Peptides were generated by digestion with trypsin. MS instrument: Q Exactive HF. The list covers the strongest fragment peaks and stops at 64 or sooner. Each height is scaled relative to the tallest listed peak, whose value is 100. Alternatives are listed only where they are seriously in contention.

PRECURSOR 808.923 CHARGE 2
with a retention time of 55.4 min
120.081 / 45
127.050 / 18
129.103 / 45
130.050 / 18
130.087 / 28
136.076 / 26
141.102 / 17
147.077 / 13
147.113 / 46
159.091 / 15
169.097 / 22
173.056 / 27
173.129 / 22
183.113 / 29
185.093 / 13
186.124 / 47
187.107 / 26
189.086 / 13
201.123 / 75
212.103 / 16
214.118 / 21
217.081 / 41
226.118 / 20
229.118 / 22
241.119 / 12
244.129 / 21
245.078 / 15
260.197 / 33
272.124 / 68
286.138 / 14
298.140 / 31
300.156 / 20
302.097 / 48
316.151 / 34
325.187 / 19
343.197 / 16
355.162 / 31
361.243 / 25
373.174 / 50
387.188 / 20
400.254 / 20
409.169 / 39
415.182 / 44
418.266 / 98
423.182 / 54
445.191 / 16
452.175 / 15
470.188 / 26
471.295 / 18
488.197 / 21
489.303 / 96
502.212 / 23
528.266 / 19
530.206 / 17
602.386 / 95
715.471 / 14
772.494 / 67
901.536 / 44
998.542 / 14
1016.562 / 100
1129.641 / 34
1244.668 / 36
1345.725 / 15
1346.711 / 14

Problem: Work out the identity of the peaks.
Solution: 147.113 = y1+ +K, 260.197 = y2+ +L, 361.243 = y3+ +T, 418.266 = y4+ +G, 489.303 = y5+ +A, 602.386 = y6+ +L, 715.471 = y7+ +I, 772.494 = y8+ +G, 901.536 = y9+ +E, 1016.562 = y10+ +D, 1129.641 = y11+ +I, 1244.668 = y12+ +D, 1345.725 = y13+ +T, 173.056 = b2+ +GD, 272.124 = b3+ +V, 373.174 = b4+ +T, 488.197 = b5+ +D, 129.103 = y1-H2O+, 130.087 = y1-NH3+, 400.254 = y4-H2O+, 471.295 = y5-H2O+, 998.542 = y10-H2O+, 355.162 = b4-H2O+, 470.188 = b5-H2O+, 244.129 = a3+, 173.129 = int(VT-CO), 183.113 = int(VT-H2O), 189.086 = int(TD-CO), 201.123 = int(VT), 217.081 = int(TD), 229.118 = int(DI), 245.078 = int(DE), 298.140 = int(DVT-H2O), 300.156 = int(EGI), 302.097 = int(DEG), 316.151 = int(DVT), 343.197 = int(LAGT), 415.182 = int(IDEG), 445.191 = int(TDID)

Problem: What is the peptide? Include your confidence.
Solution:
1) GDVTDIDEGILAGTLK (0.99)

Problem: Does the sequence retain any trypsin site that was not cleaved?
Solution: No missed sites.

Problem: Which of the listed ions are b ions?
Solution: b2, b3, b4 and b5.

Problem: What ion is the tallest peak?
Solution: Identity of m/z 1016.562: y10+ - the last 10 residues (DEGILAGTLK), charge 1+.

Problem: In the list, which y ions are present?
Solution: y1, y2, y3, y4, y5, y6, y7, y8, y9, y10, y11, y12 and y13.